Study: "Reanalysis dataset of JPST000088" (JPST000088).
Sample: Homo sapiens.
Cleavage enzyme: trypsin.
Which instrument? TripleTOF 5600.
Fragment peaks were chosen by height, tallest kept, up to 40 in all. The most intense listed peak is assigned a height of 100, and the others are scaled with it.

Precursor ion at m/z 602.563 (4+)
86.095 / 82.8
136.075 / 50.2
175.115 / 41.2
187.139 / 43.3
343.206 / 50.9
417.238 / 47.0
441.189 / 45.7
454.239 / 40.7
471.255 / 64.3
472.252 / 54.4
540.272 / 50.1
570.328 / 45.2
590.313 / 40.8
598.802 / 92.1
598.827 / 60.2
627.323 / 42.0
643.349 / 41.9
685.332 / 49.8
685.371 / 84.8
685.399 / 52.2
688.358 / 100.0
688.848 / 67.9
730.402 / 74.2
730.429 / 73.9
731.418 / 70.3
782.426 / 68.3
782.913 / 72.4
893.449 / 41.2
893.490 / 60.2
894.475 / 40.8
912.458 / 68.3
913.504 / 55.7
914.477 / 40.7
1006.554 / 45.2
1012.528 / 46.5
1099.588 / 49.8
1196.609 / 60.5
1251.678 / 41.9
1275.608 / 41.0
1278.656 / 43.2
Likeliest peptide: AEVTAPDVEVSLPSVEVDVQAPR [fairly high, 90%]
Molecular formula: C104H171N27O38 | Calculated monoisotopic mass: 2406.2278 Da | Share of listed intensity explained: 30% | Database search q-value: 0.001 | From protein: Protein AHNAK2 (AHNAK2, Q8IVF2) | Location: 3755-3777 | Organism: Homo sapiens | Order not shown by the fragments: A1-L12, V15-V17, A21-P22
Identified fragments: 86.095 [imm. L/I]; 175.115 [y1]; 343.206 [y3]; 454.239 [b5-H2O]; 471.255 [y4]; 570.328 [y5]; 590.313 [y11-NH3²⁺]; 598.827 [y11²⁺]; 685.371 [y6]; 1012.528 [y9]; 1099.588 [y10]; 1196.609 [y11]